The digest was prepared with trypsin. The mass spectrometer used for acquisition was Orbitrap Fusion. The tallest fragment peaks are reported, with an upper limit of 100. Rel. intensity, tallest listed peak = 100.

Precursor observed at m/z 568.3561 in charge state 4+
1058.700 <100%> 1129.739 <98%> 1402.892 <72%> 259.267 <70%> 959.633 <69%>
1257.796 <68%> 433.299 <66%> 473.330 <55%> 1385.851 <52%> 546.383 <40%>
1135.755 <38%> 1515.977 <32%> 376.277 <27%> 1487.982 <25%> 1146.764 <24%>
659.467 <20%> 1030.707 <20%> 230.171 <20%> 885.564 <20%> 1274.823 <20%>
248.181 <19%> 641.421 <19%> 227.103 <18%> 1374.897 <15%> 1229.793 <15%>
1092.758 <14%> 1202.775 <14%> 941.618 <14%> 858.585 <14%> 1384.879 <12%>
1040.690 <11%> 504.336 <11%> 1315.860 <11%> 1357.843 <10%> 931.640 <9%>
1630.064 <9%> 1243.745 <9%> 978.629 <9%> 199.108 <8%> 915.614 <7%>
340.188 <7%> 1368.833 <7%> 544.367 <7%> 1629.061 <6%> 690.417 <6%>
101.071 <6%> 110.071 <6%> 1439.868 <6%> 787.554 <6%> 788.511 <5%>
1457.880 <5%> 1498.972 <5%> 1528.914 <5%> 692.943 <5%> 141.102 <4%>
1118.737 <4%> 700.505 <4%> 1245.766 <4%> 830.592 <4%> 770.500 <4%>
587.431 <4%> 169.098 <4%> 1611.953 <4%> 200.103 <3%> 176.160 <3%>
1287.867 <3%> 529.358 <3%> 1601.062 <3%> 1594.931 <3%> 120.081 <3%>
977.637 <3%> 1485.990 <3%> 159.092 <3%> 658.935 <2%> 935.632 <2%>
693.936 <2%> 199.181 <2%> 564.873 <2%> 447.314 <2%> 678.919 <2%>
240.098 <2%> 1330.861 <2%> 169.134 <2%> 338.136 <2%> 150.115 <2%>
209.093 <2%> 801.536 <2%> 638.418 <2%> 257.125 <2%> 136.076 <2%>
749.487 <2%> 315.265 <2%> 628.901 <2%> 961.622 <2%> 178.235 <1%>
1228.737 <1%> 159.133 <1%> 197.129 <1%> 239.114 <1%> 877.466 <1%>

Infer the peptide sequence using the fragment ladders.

Precursor m/z 568.3561 at 4+ works out to 2269.395 Da neutral mass.

Here is the y series, read from the C-terminus and starting from water plus a proton (19.018):
y1 376.277: +357.259 = K(+229.16)
y2 433.299: +57.022 = G
y3 546.383: +113.084 = L/I
y4 659.467: +113.084 = L/I
y5 788.511: +129.044 = E
y6 885.564: +97.053 = P
What is left from the last y ion to MH+: 1384.84 = an unresolved gap

Series: b; read from: N-terminus; start: a proton (1.007):
b1 587.431: +586.424 = K(+229.16) with the terminal +229.16
b3 787.554: +200.123 = a mass that would fit L/I + S, or T + V
b4 858.585: +71.031 = A
b5 959.633: +101.048 = T
b6 1058.700: +99.067 = V
b7 1129.739: +71.039 = A
b8 1257.796: +128.057 = Q
b9 1385.851: +128.055 = Q
b11 1611.953: +226.102 = a mass that would fit E + P

Result: (+229.16)-K(+229.16)<200.123>ATVAQQPELLGK(+229.16), incomplete where a mass is shown. Each L may be isoleucine.

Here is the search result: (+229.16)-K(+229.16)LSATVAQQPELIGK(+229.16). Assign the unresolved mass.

Gap 200.123 -> LS (200.116)
Calculated mass 2269.398 Da; observed 2269.395 Da.

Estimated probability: 99%
Marked peaks: immonium Q at 101.071, int(PE-CO) at 199.108, int(AQ) at 200.103, int(PE-H2O) at 209.093, int(PE) at 227.103, whole tag at 230.171, int(QQ) at 257.125, int(PEL) at 340.188, y1 at 376.277, y2 at 433.299, y3-NH3 at 529.358, y3 at 546.383, b1 at 587.431, y4 at 659.467, y5-H2O at 770.500, b3 at 787.554, y5 at 788.511, a4 at 830.592, b4 at 858.585, y6 at 885.564, a5 at 931.640, b5-H2O at 941.618, b5 at 959.633, a6 at 1030.707, b6-H2O at 1040.690, b6 at 1058.700, b7 at 1129.739, b8 at 1257.796, b9-NH3 at 1368.833, b9 at 1385.851, b11-NH3 at 1594.931, b11 at 1611.953